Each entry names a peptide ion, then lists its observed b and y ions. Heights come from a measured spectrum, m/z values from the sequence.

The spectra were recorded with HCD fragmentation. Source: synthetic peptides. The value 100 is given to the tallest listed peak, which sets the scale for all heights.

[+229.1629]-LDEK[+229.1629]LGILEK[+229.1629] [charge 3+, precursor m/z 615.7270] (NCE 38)
343.25 32 b(1)
376.28 68 y(1)
458.28 96 b(2)
472.79 46 b(4)²⁺
505.32 54 y(2)
529.34 50 b(5)²⁺
557.85 79 b(6)²⁺
587.32 25 b(3)
614.39 93 b(7)²⁺
618.40 93 y(3)
629.93 46 y(7)²⁺
670.93 46 b(8)²⁺
694.45 100 y(8)²⁺
731.49 18 y(4)
735.45 46 b(9)²⁺
751.96 39 y(9)²⁺
788.51 61 y(5)
901.59 25 y(6)
1114.69 7 b(6)
1227.77 4 b(7)

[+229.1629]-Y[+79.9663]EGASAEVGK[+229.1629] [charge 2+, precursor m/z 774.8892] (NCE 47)
376.28 53 y(1)
433.30 100 y(2)
473.20 93 b(1)
532.37 48 y(3)
602.24 50 b(2)
659.26 43 b(3)
661.41 17 y(4)
730.30 26 b(4)
732.45 11 y(5)
817.33 16 b(5)
819.48 10 y(6)
888.37 10 b(6)
890.51 3 y(7)
947.54 6 y(8)
1017.41 19 b(7)
1116.48 3 b(8)

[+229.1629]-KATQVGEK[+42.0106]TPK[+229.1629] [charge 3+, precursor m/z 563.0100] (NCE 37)
237.17 10 y(2)²⁺
287.69 2 y(3)²⁺
376.28 34 y(1)
429.30 17 b(2)
473.33 100 y(2)
530.35 13 b(3)
574.38 22 y(3)
658.41 26 b(4)
744.48 8 y(4)
757.48 10 b(5)
814.50 4 b(6)
873.52 2 y(5)
930.55 9 y(6)
943.54 7 b(7)

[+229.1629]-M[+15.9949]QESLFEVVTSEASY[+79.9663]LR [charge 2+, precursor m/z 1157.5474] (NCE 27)
175.12 75 y(1)
288.20 23 y(2)
377.21 49 b(1)
505.26 19 b(2)
531.23 26 y(3)
618.26 29 y(4)
634.31 46 b(3)
689.30 100 y(5)
721.34 24 b(4)
818.34 18 y(6)
834.42 44 b(5)
905.38 68 y(7)
981.49 38 b(6)
1006.42 99 y(8)
1105.49 75 y(9)
1110.53 61 b(7)
1204.56 52 y(10)
1209.60 50 b(8)
1308.67 65 b(9)
1333.60 22 y(11)
1409.72 22 b(10)
1480.67 27 y(12)
1625.79 20 b(12)
1680.79 31 y(14)